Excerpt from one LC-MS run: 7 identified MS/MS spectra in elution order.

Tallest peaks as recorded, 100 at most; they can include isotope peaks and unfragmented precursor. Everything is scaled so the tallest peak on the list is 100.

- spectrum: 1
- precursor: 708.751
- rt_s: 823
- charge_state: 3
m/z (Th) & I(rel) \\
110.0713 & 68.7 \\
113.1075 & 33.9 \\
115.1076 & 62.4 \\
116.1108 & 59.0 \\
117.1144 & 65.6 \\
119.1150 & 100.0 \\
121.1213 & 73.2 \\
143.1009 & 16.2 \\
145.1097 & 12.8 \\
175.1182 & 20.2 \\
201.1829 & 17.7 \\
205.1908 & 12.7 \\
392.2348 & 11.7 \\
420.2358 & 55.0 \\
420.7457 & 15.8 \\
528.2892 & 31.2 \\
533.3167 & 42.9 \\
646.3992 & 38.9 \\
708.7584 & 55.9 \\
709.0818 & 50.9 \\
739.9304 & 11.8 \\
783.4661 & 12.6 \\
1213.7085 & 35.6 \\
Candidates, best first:
- (+304.21)-DLIHGAPVGK(+304.21)PAANR, high, 99%
Ions assigned: 175.1182 (y1); 528.2892 (y5); 1213.7085 (y9); 739.9304 (y12++); 420.2358 (b1); 533.3167 (b2); 646.3992 (b3); 783.4661 (b4); 392.2348 (b4++); 420.7457 (b5++); 110.0713 (imm. H); 113.1075 (reporter ion); 115.1076 (reporter ion); 116.1108 (reporter ion); 117.1144 (reporter ion); 119.1150 (reporter ion); 121.1213 (reporter ion)

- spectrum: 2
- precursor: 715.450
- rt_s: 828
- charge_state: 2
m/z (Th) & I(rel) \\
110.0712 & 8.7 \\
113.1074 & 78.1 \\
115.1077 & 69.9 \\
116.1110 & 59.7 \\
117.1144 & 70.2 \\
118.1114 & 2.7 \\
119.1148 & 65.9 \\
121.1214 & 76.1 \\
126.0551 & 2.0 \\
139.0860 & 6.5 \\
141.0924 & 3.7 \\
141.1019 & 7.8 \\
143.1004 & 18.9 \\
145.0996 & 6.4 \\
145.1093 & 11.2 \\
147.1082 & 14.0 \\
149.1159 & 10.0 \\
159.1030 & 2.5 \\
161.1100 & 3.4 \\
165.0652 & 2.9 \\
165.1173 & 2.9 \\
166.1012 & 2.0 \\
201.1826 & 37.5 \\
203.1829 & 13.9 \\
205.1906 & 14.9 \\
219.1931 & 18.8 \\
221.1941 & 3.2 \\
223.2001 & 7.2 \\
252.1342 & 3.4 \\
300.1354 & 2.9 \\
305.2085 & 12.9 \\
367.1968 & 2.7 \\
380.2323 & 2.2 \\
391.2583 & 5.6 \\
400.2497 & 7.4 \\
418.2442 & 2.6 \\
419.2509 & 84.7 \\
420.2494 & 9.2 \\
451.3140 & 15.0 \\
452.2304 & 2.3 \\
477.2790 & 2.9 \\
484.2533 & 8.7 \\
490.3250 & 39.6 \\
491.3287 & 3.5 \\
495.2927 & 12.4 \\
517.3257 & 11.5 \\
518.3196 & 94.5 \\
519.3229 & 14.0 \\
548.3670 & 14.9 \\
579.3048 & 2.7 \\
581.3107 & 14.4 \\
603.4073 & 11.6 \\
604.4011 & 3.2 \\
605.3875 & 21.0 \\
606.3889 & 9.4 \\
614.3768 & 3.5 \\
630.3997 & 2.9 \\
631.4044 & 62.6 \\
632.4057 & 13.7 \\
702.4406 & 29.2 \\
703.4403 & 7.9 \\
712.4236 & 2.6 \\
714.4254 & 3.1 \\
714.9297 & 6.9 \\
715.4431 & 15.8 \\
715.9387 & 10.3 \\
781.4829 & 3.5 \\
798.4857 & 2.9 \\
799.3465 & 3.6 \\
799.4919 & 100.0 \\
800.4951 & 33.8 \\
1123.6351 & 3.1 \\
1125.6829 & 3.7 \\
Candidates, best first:
- (+304.21)-NVIPPGPK(+304.21), high, 99%
Ions assigned: 451.3140 (y1); 548.3670 (y2); 605.3875 (y3); 702.4406 (y4); 799.4919 (y5); 400.2497 (y5++); 419.2509 (b1); 518.3196 (b2); 631.4044 (b3); 614.3768 (b3-NH3); 391.2583 (a1); 490.3250 (a2); 603.4073 (a3); 715.4431 (p++); 252.1342 (internal PPG); 305.2085 (cleaved tag); 113.1074 (reporter ion); 115.1077 (reporter ion); 116.1110 (reporter ion); 117.1144 (reporter ion); 118.1114 (reporter ion); 119.1148 (reporter ion); 121.1214 (reporter ion); 491.3287 (a2 M+1); 519.3229 (b2 M+1); 606.3889 (y3 M+1); 632.4057 (b3 M+1); 703.4403 (y4 M+1); 715.9387 (p++ M+1); 800.4951 (y5 M+1)

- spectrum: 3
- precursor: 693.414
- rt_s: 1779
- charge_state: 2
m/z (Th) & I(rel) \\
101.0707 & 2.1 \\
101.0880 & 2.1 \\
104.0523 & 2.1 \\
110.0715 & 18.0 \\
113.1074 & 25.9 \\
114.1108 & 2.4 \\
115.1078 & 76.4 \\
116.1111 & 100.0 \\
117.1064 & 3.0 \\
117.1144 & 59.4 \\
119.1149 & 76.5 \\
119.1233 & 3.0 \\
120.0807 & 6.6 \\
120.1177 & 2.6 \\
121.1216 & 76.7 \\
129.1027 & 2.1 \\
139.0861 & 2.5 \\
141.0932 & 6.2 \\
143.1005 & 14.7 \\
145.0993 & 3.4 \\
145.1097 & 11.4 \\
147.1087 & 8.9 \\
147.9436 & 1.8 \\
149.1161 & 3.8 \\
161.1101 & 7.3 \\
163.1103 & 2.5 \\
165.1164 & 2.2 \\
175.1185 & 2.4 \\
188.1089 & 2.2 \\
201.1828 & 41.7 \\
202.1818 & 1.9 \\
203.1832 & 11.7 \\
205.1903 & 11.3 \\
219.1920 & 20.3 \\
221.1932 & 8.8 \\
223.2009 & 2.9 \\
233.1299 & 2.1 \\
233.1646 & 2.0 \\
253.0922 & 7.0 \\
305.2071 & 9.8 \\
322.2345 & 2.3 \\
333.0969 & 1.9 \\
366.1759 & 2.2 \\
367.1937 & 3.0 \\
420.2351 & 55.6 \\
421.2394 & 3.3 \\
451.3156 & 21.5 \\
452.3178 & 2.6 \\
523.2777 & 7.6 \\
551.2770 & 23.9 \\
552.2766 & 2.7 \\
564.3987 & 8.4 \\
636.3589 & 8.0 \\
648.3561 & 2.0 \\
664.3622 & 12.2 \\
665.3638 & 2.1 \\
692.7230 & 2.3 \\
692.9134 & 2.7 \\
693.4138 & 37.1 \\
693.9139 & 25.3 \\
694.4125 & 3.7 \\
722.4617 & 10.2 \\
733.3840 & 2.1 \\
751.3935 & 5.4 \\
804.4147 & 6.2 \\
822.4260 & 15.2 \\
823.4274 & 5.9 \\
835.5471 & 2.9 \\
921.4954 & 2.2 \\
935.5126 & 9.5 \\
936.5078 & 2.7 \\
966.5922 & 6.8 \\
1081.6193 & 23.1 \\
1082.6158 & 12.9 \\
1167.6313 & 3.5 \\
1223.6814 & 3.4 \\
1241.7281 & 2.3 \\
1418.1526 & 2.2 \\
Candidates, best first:
- (+304.21)-DMISALK(+304.21), high, 98%
Ions assigned: 451.3156 (y1); 564.3987 (y2); 722.4617 (y4); 835.5471 (y5); 966.5922 (y6); 420.2351 (b1); 551.2770 (b2); 664.3622 (b3); 751.3935 (b4); 822.4260 (b5); 935.5126 (b6); 733.3840 (b4-H2O); 804.4147 (b5-H2O); 523.2777 (a2); 636.3589 (a3); 693.4138 (p++); 104.0523 (imm. M); 113.1074 (reporter ion); 114.1108 (reporter ion); 115.1078 (reporter ion); 116.1111 (reporter ion); 117.1064 (reporter ion); 117.1144 (reporter ion); 119.1149 (reporter ion); 120.1177 (reporter ion); 121.1216 (reporter ion); 421.2394 (b1 M+1); 452.3178 (y1 M+1); 552.2766 (b2 M+1); 665.3638 (b3 M+1); 693.9139 (p++ M+1); 694.4125 (p++ M+2); 823.4274 (b5 M+1); 936.5078 (b6 M+1)

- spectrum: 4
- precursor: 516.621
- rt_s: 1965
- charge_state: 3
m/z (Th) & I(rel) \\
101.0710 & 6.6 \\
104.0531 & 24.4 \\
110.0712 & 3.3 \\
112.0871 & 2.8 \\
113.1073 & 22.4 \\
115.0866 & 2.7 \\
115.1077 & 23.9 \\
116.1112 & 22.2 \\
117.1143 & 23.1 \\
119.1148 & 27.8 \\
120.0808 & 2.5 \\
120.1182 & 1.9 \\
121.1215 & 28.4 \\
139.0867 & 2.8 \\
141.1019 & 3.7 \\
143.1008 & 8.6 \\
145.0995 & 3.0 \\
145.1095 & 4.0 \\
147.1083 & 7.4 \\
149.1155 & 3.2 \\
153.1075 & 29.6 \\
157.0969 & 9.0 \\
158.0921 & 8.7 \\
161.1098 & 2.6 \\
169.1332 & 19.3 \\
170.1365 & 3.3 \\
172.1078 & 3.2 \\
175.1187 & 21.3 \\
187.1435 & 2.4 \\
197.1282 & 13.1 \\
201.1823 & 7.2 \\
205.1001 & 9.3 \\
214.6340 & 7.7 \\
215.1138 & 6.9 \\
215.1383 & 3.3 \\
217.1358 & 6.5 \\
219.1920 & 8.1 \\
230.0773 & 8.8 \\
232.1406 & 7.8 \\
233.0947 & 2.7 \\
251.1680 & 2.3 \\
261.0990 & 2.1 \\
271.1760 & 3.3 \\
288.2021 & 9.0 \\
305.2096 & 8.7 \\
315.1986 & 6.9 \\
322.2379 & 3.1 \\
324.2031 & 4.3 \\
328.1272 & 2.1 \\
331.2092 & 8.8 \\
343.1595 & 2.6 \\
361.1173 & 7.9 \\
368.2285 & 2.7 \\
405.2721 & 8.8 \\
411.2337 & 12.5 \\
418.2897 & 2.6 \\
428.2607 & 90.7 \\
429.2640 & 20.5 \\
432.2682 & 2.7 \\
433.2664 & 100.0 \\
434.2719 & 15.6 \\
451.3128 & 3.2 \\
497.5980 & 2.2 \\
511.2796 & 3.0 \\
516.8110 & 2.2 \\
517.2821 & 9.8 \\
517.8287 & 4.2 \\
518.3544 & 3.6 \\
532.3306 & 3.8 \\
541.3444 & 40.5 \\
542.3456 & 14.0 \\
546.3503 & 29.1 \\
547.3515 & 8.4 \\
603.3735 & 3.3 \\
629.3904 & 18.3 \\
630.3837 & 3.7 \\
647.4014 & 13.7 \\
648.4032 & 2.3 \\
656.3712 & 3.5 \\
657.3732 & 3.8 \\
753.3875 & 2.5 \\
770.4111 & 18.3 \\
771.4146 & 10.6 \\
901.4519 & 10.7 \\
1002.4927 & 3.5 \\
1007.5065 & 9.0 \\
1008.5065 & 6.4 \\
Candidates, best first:
- (+304.21)-QITMNDLPVGR, high, 99%
Ions assigned: 175.1187 (y1); 232.1406 (y2); 331.2092 (y3); 428.2607 (y4); 214.6340 (y4++); 541.3444 (y5); 271.1760 (y5++); 656.3712 (y6); 770.4111 (y7); 901.4519 (y8); 1002.4927 (y9); 433.2664 (b1); 546.3503 (b2); 647.4014 (b3); 1007.5065 (b6); 158.0921 (y1-NH3); 215.1138 (y2-NH3); 411.2337 (y4-NH3); 753.3875 (y7-NH3); 629.3904 (b3-H2O); 630.3837 (b3-NH3); 405.2721 (a1); 518.3544 (a2); 157.0969 (internal VG); 169.1332 (internal PV-CO); 187.1435 (internal IT-CO); 197.1282 (internal PV); 205.1001 (internal TM-CO); 215.1383 (internal IT); 230.0773 (internal ND); 233.0947 (internal TM); 343.1595 (internal NDL); 361.1173 (internal MND); 101.0710 (imm. Q); 104.0531 (imm. M); 112.0871 (imm. R-NH3); 305.2096 (cleaved tag); 113.1073 (reporter ion); 115.1077 (reporter ion); 116.1112 (reporter ion); 117.1143 (reporter ion); 119.1148 (reporter ion); 120.1182 (reporter ion); 121.1215 (reporter ion); 170.1365 (internal PV-CO M+1); 429.2640 (y4 M+1); 434.2719 (b1 M+1); 542.3456 (y5 M+1); 547.3515 (b2 M+1); 648.4032 (b3 M+1); 771.4146 (y7 M+1); 1008.5065 (b6 M+1)

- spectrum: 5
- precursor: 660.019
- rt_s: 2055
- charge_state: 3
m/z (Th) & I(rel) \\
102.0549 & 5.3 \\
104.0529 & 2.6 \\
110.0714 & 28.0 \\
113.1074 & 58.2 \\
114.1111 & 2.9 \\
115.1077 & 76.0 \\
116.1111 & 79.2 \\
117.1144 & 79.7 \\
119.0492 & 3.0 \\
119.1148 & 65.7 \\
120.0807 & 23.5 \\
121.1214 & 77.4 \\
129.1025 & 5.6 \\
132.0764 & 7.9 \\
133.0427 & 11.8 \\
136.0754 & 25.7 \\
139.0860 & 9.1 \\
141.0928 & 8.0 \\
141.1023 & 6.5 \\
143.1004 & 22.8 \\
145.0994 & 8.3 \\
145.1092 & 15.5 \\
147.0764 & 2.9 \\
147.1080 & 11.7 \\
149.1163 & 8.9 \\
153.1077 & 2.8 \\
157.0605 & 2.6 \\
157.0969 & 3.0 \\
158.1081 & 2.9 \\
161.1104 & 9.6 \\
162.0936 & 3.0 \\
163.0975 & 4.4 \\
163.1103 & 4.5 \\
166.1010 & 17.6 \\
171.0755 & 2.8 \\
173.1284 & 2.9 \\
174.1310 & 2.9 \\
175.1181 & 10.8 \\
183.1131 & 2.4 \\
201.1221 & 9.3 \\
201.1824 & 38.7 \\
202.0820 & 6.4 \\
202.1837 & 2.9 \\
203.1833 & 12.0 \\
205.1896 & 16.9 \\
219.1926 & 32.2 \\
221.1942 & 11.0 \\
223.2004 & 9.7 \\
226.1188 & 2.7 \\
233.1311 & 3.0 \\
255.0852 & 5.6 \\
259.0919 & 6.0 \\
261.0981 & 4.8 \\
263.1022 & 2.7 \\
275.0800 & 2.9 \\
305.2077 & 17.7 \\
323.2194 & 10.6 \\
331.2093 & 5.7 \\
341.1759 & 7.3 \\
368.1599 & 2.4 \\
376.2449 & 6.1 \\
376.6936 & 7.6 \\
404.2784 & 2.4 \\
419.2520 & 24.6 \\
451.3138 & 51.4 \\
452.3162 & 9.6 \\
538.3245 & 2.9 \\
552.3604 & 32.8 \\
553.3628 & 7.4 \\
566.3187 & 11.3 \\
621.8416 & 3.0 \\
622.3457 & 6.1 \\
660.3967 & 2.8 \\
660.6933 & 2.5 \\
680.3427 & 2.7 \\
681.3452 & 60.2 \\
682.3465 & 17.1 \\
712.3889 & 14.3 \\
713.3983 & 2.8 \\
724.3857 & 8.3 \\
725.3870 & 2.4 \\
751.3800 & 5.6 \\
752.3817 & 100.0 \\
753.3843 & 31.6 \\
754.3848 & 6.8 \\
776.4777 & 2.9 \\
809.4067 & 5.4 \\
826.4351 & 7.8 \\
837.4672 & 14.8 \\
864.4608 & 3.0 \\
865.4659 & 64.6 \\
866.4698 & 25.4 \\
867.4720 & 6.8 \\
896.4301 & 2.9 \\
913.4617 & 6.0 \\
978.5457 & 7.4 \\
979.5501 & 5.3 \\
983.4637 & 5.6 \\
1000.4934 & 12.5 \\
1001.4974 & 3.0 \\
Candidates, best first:
- (+304.21)-NFDALISSNC(+57.02)TK(+304.21), high, 99%
Ions assigned: 451.3138 (y1); 552.3604 (y2); 712.3889 (y3); 826.4351 (y4); 913.4617 (y5); 1000.4934 (y6); 419.2520 (b1); 566.3187 (b2); 681.3452 (b3); 752.3817 (b4); 865.4659 (b5); 978.5457 (b6); 809.4067 (y4-NH3); 896.4301 (y5-NH3); 983.4637 (y6-NH3); 538.3245 (a2); 724.3857 (a4); 837.4672 (a5); 173.1284 (internal IS-CO); 183.1131 (internal IS-H2O); 201.1221 (internal IS); 202.0820 (internal SN); 263.1022 (internal FD); 275.0800 (internal NC(+57.02)); 133.0427 (imm. C(cam)); 305.2077 (cleaved tag); 113.1074 (reporter ion); 114.1111 (reporter ion); 115.1077 (reporter ion); 116.1111 (reporter ion); 117.1144 (reporter ion); 119.1148 (reporter ion); 121.1214 (reporter ion); 452.3162 (y1 M+1); 553.3628 (y2 M+1); 682.3465 (b3 M+1); 713.3983 (y3 M+1); 725.3870 (a4 M+1); 753.3843 (b4 M+1); 754.3848 (b4 M+2); 866.4698 (b5 M+1); 867.4720 (b5 M+2); 979.5501 (b6 M+1); 1001.4974 (y6 M+1)

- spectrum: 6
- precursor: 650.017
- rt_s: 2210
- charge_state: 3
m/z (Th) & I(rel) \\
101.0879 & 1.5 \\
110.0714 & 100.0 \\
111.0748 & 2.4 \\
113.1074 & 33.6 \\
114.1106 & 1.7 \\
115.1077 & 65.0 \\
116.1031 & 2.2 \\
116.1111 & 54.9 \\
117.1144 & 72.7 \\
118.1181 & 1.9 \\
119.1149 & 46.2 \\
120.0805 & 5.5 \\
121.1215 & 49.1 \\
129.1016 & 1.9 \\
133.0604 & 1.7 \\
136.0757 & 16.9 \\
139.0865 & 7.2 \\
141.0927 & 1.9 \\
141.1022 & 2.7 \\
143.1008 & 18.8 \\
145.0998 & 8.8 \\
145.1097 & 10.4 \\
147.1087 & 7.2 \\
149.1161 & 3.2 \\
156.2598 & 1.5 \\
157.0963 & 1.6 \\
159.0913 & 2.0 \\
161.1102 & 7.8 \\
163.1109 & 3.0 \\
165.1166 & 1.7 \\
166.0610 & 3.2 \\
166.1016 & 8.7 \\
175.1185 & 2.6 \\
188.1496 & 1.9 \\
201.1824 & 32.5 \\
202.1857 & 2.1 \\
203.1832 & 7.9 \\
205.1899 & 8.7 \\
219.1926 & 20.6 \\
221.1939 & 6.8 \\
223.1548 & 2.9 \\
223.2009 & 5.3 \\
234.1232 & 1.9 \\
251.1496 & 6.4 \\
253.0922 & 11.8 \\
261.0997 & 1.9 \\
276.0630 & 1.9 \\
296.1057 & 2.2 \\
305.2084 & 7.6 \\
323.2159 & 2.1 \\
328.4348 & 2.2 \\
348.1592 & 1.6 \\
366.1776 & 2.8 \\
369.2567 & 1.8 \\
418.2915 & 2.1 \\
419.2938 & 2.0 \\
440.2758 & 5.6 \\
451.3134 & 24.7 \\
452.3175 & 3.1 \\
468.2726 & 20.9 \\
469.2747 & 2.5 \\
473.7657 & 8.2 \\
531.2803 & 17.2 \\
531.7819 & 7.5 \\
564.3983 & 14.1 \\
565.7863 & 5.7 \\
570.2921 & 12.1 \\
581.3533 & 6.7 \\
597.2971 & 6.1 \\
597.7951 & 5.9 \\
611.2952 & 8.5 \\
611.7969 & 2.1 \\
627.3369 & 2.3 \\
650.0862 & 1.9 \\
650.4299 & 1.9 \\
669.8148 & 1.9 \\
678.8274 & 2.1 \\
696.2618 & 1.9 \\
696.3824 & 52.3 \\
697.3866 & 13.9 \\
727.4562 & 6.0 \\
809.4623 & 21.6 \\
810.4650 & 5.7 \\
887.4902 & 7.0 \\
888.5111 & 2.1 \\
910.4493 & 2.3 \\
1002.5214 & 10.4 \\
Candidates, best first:
- (+304.21)-YLDLHDC(+57.02)YLK(+304.21), high, 99%
Ions assigned: 451.3134 (y1); 564.3983 (y2); 727.4562 (y3); 887.4902 (y4); 1002.5214 (y5); 570.2921 (y6++); 468.2726 (b1); 581.3533 (b2); 696.3824 (b3); 809.4623 (b4); 473.7657 (b5++); 531.2803 (b6++); 611.2952 (b7++); 440.2758 (a1); 223.1548 (internal LH-CO); 251.1496 (internal LH); 253.0922 (internal HD); 276.0630 (internal DC(+57.02)); 366.1776 (internal DLH); 110.0714 (imm. H); 136.0757 (imm. Y); 305.2084 (cleaved tag); 113.1074 (reporter ion); 114.1106 (reporter ion); 115.1077 (reporter ion); 116.1031 (reporter ion); 116.1111 (reporter ion); 117.1144 (reporter ion); 118.1181 (reporter ion); 119.1149 (reporter ion); 121.1215 (reporter ion); 111.0748 (imm. H M+1); 452.3175 (y1 M+1); 469.2747 (b1 M+1); 531.7819 (b6++ M+1); 611.7969 (b7++ M+1); 697.3866 (b3 M+1); 810.4650 (b4 M+1)

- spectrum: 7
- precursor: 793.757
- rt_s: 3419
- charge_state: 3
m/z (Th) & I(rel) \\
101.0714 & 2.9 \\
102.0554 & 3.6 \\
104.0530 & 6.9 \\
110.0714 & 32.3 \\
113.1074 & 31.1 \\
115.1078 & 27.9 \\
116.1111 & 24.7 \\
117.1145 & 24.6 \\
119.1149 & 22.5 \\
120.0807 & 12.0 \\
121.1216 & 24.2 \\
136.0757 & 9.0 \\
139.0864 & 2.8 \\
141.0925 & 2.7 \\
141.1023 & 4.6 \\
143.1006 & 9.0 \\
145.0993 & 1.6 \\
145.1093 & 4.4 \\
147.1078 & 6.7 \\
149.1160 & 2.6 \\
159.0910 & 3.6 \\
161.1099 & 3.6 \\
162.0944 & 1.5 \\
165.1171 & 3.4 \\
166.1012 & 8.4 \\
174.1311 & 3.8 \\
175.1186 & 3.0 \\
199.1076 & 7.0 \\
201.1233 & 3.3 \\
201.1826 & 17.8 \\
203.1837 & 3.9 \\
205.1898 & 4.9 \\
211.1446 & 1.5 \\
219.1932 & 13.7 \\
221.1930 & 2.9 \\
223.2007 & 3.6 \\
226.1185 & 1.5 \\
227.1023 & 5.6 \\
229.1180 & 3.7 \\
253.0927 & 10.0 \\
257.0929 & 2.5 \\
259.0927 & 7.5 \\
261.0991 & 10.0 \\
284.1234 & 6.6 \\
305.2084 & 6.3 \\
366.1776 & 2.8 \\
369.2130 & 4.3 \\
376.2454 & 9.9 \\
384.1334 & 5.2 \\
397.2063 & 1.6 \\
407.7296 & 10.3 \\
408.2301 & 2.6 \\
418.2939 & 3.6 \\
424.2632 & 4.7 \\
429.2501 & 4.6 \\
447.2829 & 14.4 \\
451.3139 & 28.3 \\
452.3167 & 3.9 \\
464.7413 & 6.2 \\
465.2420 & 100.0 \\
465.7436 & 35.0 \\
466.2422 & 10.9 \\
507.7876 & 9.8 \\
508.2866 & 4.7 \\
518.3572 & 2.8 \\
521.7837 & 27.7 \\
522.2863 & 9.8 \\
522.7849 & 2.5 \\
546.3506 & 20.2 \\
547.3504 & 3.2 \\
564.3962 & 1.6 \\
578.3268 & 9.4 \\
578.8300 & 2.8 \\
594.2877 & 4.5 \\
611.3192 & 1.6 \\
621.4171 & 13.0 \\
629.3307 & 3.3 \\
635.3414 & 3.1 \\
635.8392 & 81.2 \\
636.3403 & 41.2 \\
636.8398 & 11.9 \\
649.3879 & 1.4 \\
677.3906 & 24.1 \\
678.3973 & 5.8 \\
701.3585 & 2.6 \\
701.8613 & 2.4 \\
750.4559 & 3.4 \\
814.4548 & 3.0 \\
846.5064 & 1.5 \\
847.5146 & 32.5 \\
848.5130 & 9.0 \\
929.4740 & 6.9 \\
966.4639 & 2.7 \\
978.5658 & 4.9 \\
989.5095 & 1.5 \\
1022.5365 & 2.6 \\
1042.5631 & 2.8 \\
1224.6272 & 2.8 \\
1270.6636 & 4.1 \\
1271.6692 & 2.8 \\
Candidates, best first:
- (+304.21)-AAVMHDILDMMPEGIK(+304.21), high, 99%
Ions assigned: 451.3139 (y1); 564.3962 (y2); 621.4171 (y3); 750.4559 (y4); 847.5146 (y5); 424.2632 (y5++); 978.5658 (y6); 1224.6272 (y8); 376.2454 (b1); 447.2829 (b2); 546.3506 (b3); 677.3906 (b4); 814.4548 (b5); 407.7296 (b5++); 929.4740 (b6); 465.2420 (b6++); 1042.5631 (b7); 521.7837 (b7++); 578.3268 (b8++); 1270.6636 (b9); 635.8392 (b9++); 701.3585 (b10++); 518.3572 (a3); 199.1076 (internal PE-CO); 201.1233 (internal DI-CO); 227.1023 (internal PE); 229.1180 (internal DI); 253.0927 (internal HD); 284.1234 (internal PEG); 366.1776 (internal HDI); 384.1334 (internal MHD); 397.2063 (internal PEGI); 102.0554 (imm. E); 104.0530 (imm. M); 110.0714 (imm. H); 305.2084 (cleaved tag); 113.1074 (reporter ion); 115.1078 (reporter ion); 116.1111 (reporter ion); 117.1145 (reporter ion); 119.1149 (reporter ion); 121.1216 (reporter ion); 408.2301 (b5++ M+1); 452.3167 (y1 M+1); 465.7436 (b6++ M+1); 466.2422 (b6++ M+2); 522.2863 (b7++ M+1); 522.7849 (b7++ M+2); 547.3504 (b3 M+1); 578.8300 (b8++ M+1); 636.3403 (b9++ M+1); 636.8398 (b9++ M+2); 678.3973 (b4 M+1); 701.8613 (b10++ M+1); 848.5130 (y5 M+1); 1271.6692 (b9 M+1)

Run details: The digestion used trypsin. MS used: Q Exactive.